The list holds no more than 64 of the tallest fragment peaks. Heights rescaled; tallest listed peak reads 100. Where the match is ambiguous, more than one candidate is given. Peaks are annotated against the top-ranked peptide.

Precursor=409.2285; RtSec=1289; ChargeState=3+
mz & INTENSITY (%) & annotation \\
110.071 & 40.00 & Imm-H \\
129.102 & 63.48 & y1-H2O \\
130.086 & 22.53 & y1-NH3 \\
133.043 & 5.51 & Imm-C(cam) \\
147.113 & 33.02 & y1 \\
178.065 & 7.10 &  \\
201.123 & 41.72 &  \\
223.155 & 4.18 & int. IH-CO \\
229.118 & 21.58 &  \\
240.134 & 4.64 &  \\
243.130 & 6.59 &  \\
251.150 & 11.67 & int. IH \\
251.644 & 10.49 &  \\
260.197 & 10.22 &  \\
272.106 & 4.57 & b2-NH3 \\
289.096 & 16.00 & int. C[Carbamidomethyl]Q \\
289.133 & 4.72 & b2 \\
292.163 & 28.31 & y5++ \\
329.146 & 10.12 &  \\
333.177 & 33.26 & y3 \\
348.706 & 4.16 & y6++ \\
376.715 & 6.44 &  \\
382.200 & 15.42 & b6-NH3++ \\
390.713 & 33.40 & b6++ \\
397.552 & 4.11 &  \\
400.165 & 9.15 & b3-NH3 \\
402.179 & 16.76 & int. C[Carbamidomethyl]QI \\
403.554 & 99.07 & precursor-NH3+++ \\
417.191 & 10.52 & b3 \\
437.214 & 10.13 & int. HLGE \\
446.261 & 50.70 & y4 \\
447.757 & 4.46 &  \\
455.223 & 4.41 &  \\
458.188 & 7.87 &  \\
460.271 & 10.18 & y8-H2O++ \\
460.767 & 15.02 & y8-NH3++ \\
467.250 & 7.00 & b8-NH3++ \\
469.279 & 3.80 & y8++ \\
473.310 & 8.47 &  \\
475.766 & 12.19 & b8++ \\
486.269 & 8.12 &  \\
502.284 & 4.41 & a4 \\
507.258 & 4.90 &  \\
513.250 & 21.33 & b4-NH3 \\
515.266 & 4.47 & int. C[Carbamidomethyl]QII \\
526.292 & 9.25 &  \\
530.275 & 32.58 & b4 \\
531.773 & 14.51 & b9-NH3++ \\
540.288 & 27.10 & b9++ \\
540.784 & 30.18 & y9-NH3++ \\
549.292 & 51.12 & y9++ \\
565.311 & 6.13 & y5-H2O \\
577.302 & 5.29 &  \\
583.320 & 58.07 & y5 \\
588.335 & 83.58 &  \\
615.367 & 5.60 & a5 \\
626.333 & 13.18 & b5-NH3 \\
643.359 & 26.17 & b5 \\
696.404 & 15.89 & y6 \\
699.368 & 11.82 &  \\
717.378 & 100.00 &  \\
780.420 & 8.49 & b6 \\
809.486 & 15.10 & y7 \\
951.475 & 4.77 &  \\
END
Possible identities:
1. KC[Carbamidomethyl]QIIHLGEK (0.99)
Modified residues: carbamidomethylation on C2; Theoretical neutral mass: 1224.6649 Da; Error: -1.0 ppm; Share of listed intensity explained: 71%; Measured neutral mass: 1224.664 Da; Residues the ladder does not order: none

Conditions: The sample: run type: standard. Fragmentation mode: HCD. Source: synthetic peptides.